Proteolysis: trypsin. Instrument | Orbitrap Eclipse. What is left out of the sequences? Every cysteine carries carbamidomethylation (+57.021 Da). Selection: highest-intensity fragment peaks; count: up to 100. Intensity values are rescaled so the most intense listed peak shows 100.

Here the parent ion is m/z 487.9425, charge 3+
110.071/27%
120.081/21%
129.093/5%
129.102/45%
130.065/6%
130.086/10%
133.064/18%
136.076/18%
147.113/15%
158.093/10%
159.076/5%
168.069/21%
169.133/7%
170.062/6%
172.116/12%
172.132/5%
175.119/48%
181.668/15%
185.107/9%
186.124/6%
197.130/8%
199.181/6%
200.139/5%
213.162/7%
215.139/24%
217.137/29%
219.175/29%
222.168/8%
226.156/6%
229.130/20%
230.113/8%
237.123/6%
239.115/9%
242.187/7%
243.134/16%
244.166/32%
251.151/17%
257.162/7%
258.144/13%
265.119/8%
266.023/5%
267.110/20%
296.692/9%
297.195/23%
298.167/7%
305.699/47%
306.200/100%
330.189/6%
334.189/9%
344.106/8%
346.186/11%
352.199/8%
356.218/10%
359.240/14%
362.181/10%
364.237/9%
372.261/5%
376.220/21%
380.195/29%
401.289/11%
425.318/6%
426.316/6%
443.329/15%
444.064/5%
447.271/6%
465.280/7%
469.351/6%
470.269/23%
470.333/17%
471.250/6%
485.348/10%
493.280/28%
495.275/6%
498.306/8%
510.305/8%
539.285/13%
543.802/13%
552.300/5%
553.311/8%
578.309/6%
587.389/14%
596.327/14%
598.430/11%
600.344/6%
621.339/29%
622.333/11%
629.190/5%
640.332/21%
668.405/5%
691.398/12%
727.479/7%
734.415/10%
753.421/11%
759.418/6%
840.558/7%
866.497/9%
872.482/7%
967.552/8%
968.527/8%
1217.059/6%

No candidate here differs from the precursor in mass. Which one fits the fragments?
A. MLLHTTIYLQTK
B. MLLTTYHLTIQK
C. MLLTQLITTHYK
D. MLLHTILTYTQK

D fits best. b and y ions matched: 7 for A, 1 for B, 1 for C and 10 for D.

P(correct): 99%
Explained peaks:
ion	m/z
y1	147.113
y3	376.220
y4	539.285
y5	640.332
y6	753.421
y7	866.497
y8	967.552
b4	495.275
b5	596.327
b9^2	543.802
y1-H2O	129.102
y1-NH3	130.086
y2-H2O	257.162
y2-NH3	258.144
y10-H2O^2	600.344
b5-H2O	578.309
b6-H2O	691.398
a2	217.137
H immonium	110.071
Y immonium	136.076
Probably co-isolated: HEILQLELLKPK (3+), giving y2 244.166, b2 267.110, y3 372.261, b3 380.195, y4 485.348, b4 493.280, y5 598.430, b5 621.339, y7 840.558